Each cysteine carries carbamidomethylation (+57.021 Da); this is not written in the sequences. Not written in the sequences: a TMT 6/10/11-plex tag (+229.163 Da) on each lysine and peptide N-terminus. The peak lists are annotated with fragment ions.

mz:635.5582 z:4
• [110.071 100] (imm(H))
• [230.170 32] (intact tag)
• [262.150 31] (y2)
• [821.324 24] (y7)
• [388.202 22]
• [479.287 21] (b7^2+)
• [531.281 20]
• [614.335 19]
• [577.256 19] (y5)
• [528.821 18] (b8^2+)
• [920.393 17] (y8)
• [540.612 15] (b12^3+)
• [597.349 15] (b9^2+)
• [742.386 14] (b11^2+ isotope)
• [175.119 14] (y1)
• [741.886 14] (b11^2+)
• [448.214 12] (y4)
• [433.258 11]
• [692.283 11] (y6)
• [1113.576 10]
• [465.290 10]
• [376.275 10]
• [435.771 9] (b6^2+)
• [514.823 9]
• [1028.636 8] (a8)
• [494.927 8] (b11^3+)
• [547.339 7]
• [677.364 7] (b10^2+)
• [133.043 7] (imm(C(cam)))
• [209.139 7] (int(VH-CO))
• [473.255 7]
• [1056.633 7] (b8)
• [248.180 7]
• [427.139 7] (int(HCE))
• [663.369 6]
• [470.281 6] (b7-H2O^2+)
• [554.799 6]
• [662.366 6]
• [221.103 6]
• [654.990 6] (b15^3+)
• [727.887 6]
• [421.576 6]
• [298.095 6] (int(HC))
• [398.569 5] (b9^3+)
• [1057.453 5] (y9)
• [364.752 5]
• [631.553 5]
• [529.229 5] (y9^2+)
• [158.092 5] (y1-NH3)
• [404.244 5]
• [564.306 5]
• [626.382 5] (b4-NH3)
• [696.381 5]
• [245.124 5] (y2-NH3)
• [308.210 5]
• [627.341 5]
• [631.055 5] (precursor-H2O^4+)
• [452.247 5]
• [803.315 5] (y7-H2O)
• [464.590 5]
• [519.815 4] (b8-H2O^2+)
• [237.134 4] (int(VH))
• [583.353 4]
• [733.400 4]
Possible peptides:
  RVSALNSVHCEHVEDEGESR (0.99)
Mods: only the fixed ones; Calculated monoisotopic mass: 2538.2084 Da; Precursor error: -1.9 ppm; Intensity explained: 68%; Backbone bonds with an ion: 13 of 19; Organism: Mus musculus; Residues whose order the peaks leave open: R1-N6, G17-E18

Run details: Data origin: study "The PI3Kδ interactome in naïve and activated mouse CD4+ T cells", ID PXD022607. The material is from Mus musculus. Sample conditions: material: CD4+ T cell blasts; extract: streptavidin affinity purification; mixed: p110δ-AviTag vs control pull-down, unstimulated vs TCR-stimulated. The peptides come from proteins digested with trypsin. Precursors were fragmented using HCD; instrument: Q Exactive Plus.